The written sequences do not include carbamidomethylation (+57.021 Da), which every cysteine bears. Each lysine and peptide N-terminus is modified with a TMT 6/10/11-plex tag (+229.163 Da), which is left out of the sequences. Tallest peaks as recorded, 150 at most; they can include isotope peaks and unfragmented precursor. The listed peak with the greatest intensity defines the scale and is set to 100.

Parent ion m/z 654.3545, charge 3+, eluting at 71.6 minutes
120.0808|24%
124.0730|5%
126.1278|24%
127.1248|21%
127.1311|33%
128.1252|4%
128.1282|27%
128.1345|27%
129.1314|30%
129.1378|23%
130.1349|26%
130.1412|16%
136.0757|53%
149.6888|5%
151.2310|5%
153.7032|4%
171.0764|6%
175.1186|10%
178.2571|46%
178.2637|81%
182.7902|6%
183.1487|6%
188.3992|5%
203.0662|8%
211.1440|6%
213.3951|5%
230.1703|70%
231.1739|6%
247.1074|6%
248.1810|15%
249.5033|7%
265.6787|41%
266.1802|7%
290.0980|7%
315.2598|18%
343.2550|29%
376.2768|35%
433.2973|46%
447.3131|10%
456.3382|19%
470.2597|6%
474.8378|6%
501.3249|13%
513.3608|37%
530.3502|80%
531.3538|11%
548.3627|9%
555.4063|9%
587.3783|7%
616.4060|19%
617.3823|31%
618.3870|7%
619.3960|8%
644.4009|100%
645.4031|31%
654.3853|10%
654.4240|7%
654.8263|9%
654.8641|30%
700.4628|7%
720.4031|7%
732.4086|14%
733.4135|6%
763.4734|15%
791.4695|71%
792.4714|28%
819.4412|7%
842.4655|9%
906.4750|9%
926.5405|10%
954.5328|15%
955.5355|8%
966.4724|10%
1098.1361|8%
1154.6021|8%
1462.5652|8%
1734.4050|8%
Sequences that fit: {"LLGMFYTSSDSPGK": 0.99}
Mods: only the fixed ones; Elemental formula: C83[13C]8H143N17[15N]2O26S; Calculated monoisotopic mass: 1960.0381 Da; Precursor mass error: +1.8 ppm; Explained intensity: 73%; Bonds covered: 13 of 13
Peak annotations: 120.0808 = imm(F), 126.1278 = reporter, 127.1248 = reporter, 127.1311 = reporter, 128.1252 = reporter, 128.1282 = reporter, 128.1345 = reporter, 129.1314 = reporter, 129.1378 = reporter, 130.1349 = reporter, 130.1412 = reporter, 136.0757 = imm(Y), 203.0662 = internal SD, 230.1703 = cleaved tag, 231.1739 = cleaved tag iso1, 265.6787 = y3 2+, 266.1802 = y3 2+ iso1, 290.0980 = internal SSD, 315.2598 = a1, 343.2550 = b1, 376.2768 = y1, 433.2973 = y2, 456.3382 = b2, 513.3608 = b3, 530.3502 = y3, 531.3538 = y3 iso1, 616.4060 = a4, 617.3823 = y4, 618.3870 = y4 iso1, 644.4009 = b4, 645.4031 = b4 iso1, 732.4086 = y5, 733.4135 = y5 iso1, 763.4734 = a5, 791.4695 = b5, 792.4714 = b5 iso1, 819.4412 = y6, 906.4750 = y7, 926.5405 = a6, 954.5328 = b6, 955.5355 = b6 iso1

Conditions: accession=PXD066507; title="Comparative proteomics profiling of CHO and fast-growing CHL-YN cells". In terms of species, the sample is from Cricetulus griseus. Experimental condition: tmt channels: CHO-K1-IgG cells, CHL-YN-IgG cells, lung tissue (triplicates); fraction: 23. The proteins had been digested by trypsin. Acquisition: HCD on Orbitrap Fusion Lumos.